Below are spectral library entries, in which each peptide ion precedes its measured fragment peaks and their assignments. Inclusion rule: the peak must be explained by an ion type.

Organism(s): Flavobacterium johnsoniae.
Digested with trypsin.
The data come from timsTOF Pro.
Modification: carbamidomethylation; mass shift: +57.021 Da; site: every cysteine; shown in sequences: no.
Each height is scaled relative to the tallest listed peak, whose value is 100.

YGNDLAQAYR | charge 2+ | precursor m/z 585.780
pic 287.096 / 14 [internal GND]
pic 321.155 / 4 [y2-NH3]
pic 335.133 / 4 [b3]
pic 338.181 / 6 [y2]
pic 343.158 / 4 [internal NDL]
pic 363.165 / 3 [internal QAY]
pic 409.219 / 13 [y3]
pic 450.169 / 4 [b4]
pic 466.725 / 9 [y8-H2O 2+]
pic 475.741 / 4 [y8 2+]
pic 520.252 / 5 [y4-NH3]
pic 537.279 / 52 [y4]
pic 546.221 / 7 [b5-NH3]
pic 563.244 / 8 [b5]
pic 608.313 / 100 [y5]
pic 617.254 / 4 [b6-NH3]
pic 721.398 / 18 [y6]
pic 836.420 / 31 [y7]
pic 950.470 / 5 [y8]
pic 1007.487 / 37 [y9]
Probability correct: 0.99

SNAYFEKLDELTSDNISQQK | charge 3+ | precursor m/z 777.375
pic 258.143 / 7 [y2-NH3]
pic 273.118 / 24 [b3]
pic 403.238 / 23 [y3]
pic 490.262 / 34 [y4]
pic 566.232 / 10 [b5-NH3]
pic 603.346 / 29 [y5]
pic 697.340 / 7 [b12-H2O 2+]
pic 700.362 / 7 [y6-NH3]
pic 706.338 / 7 [b12 2+]
pic 712.301 / 8 [b6]
pic 741.347 / 8 [b13-NH3 2+]
pic 771.714 / 23 [prec-NH3 3+]
pic 832.415 / 12 [y7]
pic 874.441 / 10 [y15 2+]
pic 919.449 / 51 [y8]
pic 1020.498 / 100 [y9]
pic 1133.580 / 14 [y10]
pic 1197.558 / 8 [b10]
pic 2058.013 / 53 [y17]
pic 2112.012 / 14 [y18-NH3]
pic 2129.029 / 26 [y18]
Probability correct: 0.99

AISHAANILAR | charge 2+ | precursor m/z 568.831
pic 342.214 / 8 [y3-NH3]
pic 359.238 / 5 [y3]
pic 391.202 / 10 [b4-H2O]
pic 409.219 / 12 [b4]
pic 433.257 / 21 [y8 2+]
pic 480.252 / 3 [b5]
pic 524.793 / 6 [y10-NH3 2+]
pic 533.316 / 6 [y10 2+]
pic 560.308 / 5 [prec-NH3 2+]
pic 586.370 / 12 [y5]
pic 657.406 / 46 [y6]
pic 665.334 / 4 [b7]
pic 728.441 / 68 [y7]
pic 760.413 / 3 [b8-H2O]
pic 778.413 / 4 [b8]
pic 779.416 / 4 [b8 M+1]
pic 865.502 / 6 [y8]
pic 866.505 / 6 [y8 M+1]
pic 934.518 / 9 [y9-H2O]
pic 935.513 / 11 [y9-NH3]
pic 952.530 / 29 [y9]
pic 1136.653 / 100 [prec]
Probability correct: 0.99